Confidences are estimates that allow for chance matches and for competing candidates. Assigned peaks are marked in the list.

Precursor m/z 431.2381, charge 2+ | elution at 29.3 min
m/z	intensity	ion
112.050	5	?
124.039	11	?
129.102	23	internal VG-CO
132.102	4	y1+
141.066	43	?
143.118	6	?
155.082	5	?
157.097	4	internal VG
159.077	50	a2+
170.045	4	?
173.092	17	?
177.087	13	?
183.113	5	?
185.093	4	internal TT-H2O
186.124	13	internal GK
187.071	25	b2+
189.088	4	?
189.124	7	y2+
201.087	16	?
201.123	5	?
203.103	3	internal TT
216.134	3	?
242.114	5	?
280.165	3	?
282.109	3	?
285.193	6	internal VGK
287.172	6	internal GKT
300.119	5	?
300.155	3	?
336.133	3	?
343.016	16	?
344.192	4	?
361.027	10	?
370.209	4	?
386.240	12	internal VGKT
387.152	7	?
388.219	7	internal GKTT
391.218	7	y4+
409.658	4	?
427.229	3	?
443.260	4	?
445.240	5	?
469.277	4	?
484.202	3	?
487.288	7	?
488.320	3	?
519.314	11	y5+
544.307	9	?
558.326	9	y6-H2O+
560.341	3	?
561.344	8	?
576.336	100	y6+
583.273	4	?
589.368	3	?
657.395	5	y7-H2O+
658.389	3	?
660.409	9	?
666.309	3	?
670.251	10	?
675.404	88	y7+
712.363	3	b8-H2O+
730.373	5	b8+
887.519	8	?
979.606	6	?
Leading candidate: GEVGKTTGI [almost certain, 99%]
Formula: C36H64N10O14; Monoisotopic mass: 860.4603 Da; Precursor error: +1.5 ppm; Cleavages seen: 6 of 8; Stretches of unproven order: G1-E2

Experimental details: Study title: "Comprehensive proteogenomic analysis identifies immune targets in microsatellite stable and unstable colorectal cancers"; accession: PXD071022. The sample material stems from Homo sapiens. Sample details: material: primary tumor tissue (large intestine); clinical group: mucinous adenocarcinoma; extract: HLA class I peptides (W6/32 immunoprecipitation). Measurement was carried out with no protease digestion. Which instrument? Orbitrap Ascend.